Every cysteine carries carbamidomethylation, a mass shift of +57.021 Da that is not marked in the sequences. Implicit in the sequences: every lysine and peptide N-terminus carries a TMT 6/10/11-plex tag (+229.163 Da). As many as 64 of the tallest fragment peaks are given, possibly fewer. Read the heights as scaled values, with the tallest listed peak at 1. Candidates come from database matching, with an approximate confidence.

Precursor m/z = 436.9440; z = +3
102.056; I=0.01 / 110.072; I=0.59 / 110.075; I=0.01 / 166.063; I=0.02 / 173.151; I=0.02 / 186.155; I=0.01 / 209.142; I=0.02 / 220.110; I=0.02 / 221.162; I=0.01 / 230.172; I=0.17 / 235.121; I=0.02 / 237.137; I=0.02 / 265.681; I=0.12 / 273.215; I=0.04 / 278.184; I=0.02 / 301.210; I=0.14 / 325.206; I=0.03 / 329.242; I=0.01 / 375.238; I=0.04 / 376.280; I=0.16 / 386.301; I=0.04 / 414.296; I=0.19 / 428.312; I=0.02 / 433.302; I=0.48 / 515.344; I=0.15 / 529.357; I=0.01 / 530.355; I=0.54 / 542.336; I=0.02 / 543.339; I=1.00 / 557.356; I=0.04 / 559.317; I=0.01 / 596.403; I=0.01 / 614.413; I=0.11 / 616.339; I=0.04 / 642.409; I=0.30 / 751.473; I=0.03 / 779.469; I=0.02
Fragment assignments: 376.280 y1 | 433.302 y2 | 530.355 y3 | 265.681 y3++ | 301.210 b1 | 414.296 b2 | 543.339 b3 | 642.409 b4 | 779.469 b5 | 273.215 a1 | 386.301 a2 | 515.344 a3 | 614.413 a4 | 751.473 a5 | 209.142 int. VH-CO | 235.121 int. HP | 237.137 int. VH | 102.056 E immonium | 110.072 H immonium | 230.172 tag ion
Interpretation: ALEVHPGK (prob. 99%)
Modified residues: only the fixed ones | Molecular formula: C54[13C]8H103N13[15N]2O15 | Calculated mass: 1307.7967 Da | Precursor error: +10.3 ppm | Intensity explained: 92% | Species: Desulfitobacterium hafniense | Observed mass: 1307.810 Da

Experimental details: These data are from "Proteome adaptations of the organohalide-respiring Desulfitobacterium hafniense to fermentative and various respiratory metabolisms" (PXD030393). Sample species: Desulfitobacterium hafniense DCB-2. Sample details: strain: DCB-2; material: cells; extract: OFF-Gel peptide fraction; fraction: 09. Digested with trypsin. Setup: Orbitrap Fusion Lumos, HCD.